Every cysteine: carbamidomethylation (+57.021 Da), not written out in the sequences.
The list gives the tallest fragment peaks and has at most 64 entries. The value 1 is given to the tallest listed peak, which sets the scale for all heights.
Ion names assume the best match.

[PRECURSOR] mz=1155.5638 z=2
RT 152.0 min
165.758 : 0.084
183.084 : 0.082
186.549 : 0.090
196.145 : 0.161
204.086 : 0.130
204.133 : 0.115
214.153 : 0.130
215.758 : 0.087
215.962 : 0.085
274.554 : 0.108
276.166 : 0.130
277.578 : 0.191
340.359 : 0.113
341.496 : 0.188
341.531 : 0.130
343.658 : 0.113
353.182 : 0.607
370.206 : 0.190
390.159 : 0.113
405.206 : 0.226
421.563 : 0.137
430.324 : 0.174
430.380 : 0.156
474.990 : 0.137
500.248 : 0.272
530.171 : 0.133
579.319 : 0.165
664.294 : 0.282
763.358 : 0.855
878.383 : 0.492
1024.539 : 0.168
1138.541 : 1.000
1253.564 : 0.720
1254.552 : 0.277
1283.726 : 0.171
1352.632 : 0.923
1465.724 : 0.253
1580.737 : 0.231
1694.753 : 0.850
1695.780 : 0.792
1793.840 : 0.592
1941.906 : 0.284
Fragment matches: a2 = 214.153, y2 = 276.166, b3-NH3 = 353.182, b3 = 370.206, y3 = 405.206, b4-NH3 = 500.248, y6 = 664.294, y7 = 763.358, y8 = 878.383, y10 = 1138.541, y11 = 1253.564, y12 = 1352.632, y13 = 1465.724, y14 = 1580.737, y15 = 1694.753, y16 = 1793.840
Proposed sequence: QIQFVNDIVDFLDVGSDETR
Match probability: 0.99
Modifications: none
Error: -2.0 ppm
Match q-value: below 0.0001
Observed mass: 2309.113 Da
Stretches of unproven order: Q1-Q3, F11-L12, G15-D17, T19-R20

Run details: The sample was obtained from Mytilus edulis. Sample conditions: material: digestive gland mitochondria; extract: phosphoprotein enrichment; treatment: normoxic control. Protein digestion was performed with trypsin. Data acquired on Q Exactive.